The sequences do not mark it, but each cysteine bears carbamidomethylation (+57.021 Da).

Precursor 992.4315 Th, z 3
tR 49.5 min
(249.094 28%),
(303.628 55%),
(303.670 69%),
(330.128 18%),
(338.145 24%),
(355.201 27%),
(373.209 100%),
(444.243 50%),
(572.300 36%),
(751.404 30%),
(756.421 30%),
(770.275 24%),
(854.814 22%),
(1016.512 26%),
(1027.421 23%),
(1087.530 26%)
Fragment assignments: 373.209 y3, 444.243 y4, 572.300 y6, 756.421 y8, 1016.512 y10, 1087.530 y11, 338.145 b3, 770.275 b7, 1027.421 b10, 355.201 y3-H2O, 249.094 b2-H2O
First choice: EHASCGQTGVENM[+15.9949]QNTQAMELAGAAPEK
Estimated probability: 90%
Mods: oxidation on M13
Formula: C118H191N37O47S3
Monoisotopic mass: 2974.2855 Da
Share of listed intensity explained: 67%
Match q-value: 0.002
Protein: Midasin (MDN1, Q9NU22)
Position in protein: 5029-5056
Neutral mass: 2974.273 Da
Residues the ladder does not order: E1-A3, S4-Q7, T8-V10, E11-Q17, M19-E20, L21-A22, G23-A24, P26-K28

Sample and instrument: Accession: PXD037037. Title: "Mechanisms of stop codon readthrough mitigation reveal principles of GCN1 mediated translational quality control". Organisms in this study: Caenorhabditis elegans and Homo sapiens. The sample was digested using trypsin. Fragmentation by HCD; spectra measured on Q Exactive HF.